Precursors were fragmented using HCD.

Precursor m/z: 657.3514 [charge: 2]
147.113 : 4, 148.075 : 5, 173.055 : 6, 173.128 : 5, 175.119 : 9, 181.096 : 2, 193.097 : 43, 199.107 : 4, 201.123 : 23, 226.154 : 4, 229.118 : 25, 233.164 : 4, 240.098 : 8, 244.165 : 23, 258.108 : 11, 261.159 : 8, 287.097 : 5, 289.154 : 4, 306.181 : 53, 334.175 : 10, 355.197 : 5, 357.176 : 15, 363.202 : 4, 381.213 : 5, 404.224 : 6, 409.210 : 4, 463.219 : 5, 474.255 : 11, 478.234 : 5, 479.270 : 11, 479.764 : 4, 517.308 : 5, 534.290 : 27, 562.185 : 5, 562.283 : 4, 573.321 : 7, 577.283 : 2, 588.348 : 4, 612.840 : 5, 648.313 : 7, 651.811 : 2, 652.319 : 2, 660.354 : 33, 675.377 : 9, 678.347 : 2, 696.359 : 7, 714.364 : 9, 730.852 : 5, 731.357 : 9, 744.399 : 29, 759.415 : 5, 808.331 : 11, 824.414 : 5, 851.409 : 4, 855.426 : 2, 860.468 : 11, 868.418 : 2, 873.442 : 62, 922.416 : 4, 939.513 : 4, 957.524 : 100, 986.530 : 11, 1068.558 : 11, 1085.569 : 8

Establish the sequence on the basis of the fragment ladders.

For the precursor at m/z 657.3514 in charge state 2+, the neutral mass is 1312.688 Da.

For the y series, read from the C-terminus and start from water plus a proton (19.018):
y1 147.113: +128.095 = K
y2 244.165: +97.052 = P
y4 474.255: +230.090 = a gap that may be E + T, or M + V (this step gives no order)
y5 573.321: +99.066 = V
y6 660.354: +87.033 = S
y7 759.415: +99.061 = V
y8 860.468: +101.053 = T
y9 957.524: +97.056 = P
Whole peptide (MH+) minus the last y ion: 356.17 = an open gap

From the N-terminus, the b series, with one proton (1.007) as its origin:
b2 229.118: +228.111 = a gap that may be D + L/I, or E + V, or M + P (this step gives no order)
b3 357.176: +128.058 = Q

Together the steps give <gap 228.111>QPTVSV<gap 230.090>PK, with each open stretch written as its mass.

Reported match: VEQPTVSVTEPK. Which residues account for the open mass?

- VE: calculated 228.111, observed 228.111
- TE: calculated 230.090, observed 230.090
Its calculated mass is 1312.687 Da, and the precursor gives 1312.688.

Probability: 0.99
Matched peaks:
- y9, 957.524
- y6, 660.354
- y10-H2O 2+, 534.290
- b2, 229.118
- a2, 201.123
- y2, 244.165
- b3, 357.176
- y8, 860.468
- y9 2+, 479.270
- internal-EQ, 258.108
- y10-NH3, 1068.558
- y4, 474.255
- internal-EQ-H2O, 240.098
- y5, 573.321
- y7, 759.415
- y3-H2O, 355.197
- internal-PT, 199.107
- y9-H2O, 939.513
- y1, 147.113
- y2-H2O, 226.154
- internal-PT-H2O, 181.096